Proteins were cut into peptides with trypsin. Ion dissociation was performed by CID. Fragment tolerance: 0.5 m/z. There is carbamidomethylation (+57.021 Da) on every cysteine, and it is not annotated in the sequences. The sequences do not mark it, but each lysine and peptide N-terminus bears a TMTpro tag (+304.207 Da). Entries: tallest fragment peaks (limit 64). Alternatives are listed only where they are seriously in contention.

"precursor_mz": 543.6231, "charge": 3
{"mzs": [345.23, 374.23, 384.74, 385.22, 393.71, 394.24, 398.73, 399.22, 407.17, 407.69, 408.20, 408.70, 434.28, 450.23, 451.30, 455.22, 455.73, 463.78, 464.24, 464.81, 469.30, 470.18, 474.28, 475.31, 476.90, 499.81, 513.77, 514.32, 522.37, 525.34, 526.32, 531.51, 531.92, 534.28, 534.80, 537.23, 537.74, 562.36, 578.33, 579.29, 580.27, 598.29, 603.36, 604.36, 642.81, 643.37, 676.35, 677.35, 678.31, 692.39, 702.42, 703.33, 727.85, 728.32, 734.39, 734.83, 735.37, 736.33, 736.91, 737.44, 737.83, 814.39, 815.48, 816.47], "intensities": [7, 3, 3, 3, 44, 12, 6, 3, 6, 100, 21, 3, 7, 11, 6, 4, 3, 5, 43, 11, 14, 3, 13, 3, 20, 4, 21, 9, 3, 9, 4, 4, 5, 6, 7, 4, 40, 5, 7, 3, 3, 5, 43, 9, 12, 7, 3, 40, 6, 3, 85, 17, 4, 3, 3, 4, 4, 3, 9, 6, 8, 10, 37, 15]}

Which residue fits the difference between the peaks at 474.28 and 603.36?
Gap: 129.08 | Match: glutamate (E) | Residue mass: 129.04

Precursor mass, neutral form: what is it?
1627.847 Da. Working: subtract the proton mass 1.00728 from the m/z, then multiply by 3.

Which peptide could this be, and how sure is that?
EQDHLVEEVAR (99%)

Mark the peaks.
y3 = 345.23; b4++ = 407.69; b1 = 434.28; b5++ = 464.24; y4 = 474.28; y4 isotope = 475.31; y8++ = 476.90; b6++ = 513.77; y9-H2O++ = 525.34; p-H2O+++ = 537.74; b2 = 562.36; b7++ = 578.33; y10++ = 598.29; y5 = 603.36; y5 isotope = 604.36; b8++ = 642.81; b3 = 677.35; b3 isotope = 678.31; b9++ = 692.39; y6 = 702.42; y6 isotope = 703.33; b4 = 814.39; y7 = 815.48; y7 isotope = 816.47

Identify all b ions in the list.
b1, b2, b3, b4, b5, b6, b7, b8 and b9.

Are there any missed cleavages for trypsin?
No site was missed.